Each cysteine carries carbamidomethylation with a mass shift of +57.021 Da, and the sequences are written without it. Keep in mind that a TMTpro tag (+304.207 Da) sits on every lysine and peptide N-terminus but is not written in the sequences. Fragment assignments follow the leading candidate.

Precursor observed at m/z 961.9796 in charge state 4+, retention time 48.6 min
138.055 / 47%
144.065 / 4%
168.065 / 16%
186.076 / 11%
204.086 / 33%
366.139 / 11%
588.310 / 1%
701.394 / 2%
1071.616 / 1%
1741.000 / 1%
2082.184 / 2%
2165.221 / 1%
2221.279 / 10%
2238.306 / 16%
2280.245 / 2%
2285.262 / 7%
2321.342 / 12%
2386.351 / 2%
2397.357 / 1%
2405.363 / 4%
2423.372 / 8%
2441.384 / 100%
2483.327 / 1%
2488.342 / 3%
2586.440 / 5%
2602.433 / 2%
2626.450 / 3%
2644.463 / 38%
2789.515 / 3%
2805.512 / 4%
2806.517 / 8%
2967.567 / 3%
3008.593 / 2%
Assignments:
  138.055 oxonium HexNAc fragment
  144.065 oxonium HexNAc fragment
  168.065 oxonium HexNAc-2H2O
  186.076 oxonium HexNAc-H2O
  204.086 oxonium HexNAc
  366.139 oxonium HexHexNAc
  588.310 y(5)
  701.394 y(6)
  1071.616 y(10)
  2238.306 Y0
  2441.384 Y1
  2644.463 Y2
  2806.517 Y3
Top hit: GKANSTGTLVITNPTR carrying about 1607 Da of N-glycan of unsettled composition
Confidence: very likely

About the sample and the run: The sample derives from Rattus norvegicus. Recorded for this sample: material: hippocampus; time: young adult (8 weeks old at start); tmt mix: ethanol gavage and water gavage rats; fraction: 9. Protein cleavage by trypsin. The mass spectrometer was Q Exactive HF.